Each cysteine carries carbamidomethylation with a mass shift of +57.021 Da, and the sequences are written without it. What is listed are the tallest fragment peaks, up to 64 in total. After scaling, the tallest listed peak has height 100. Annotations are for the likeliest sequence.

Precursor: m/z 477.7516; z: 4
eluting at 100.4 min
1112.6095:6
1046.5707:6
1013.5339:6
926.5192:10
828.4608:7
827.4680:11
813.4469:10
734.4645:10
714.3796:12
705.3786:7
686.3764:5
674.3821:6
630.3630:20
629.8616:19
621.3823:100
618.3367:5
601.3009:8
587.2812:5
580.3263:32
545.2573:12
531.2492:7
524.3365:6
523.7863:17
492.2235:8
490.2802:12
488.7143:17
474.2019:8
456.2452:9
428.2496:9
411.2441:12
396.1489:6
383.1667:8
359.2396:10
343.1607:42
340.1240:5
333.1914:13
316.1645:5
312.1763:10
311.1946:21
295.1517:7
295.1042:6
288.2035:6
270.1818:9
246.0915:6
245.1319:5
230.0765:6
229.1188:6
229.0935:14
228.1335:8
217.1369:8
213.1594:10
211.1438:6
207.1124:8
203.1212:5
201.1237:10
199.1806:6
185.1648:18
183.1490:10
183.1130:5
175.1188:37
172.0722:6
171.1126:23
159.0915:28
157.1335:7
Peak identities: 175.12 [y1], 312.18 [y2], 411.24 [y3], 524.34 [y4], 621.38 [y5], 311.19 [y5²⁺], 734.46 [y6], 490.28 [y9²⁺], 228.13 [b2], 343.16 [b3], 456.25 [b4], 587.28 [b5], 295.15 [y2-NH3], 428.25 [a4], 229.09 [internal NGG], 246.09 [internal GGM], 474.20 [internal NDIM]
Match: LNDIMVENGGMIPLVHR, probability 99%
PTMs: none
Formula: C82H138N24O24S2
Theoretical neutral mass: 1906.9757 Da
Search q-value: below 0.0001
From protein: Peptide/opine/nickel uptake family ABC transporter, periplasmic substrate-binding protein (SPO2814, Q5LPN4)
Protein positions: 525-541
Residues the ladder does not order: L1-N2, V6-N8, G9-M11

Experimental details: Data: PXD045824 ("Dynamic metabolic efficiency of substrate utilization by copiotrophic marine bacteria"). Species in the dataset: Alteromonas macleodii and Ruegeria pomeroyi DSS-3. Experimental condition: strain: DSS-3; material: cells; medium: glucose + acetate. The protease used was trypsin. Acquisition was done on Orbitrap Fusion.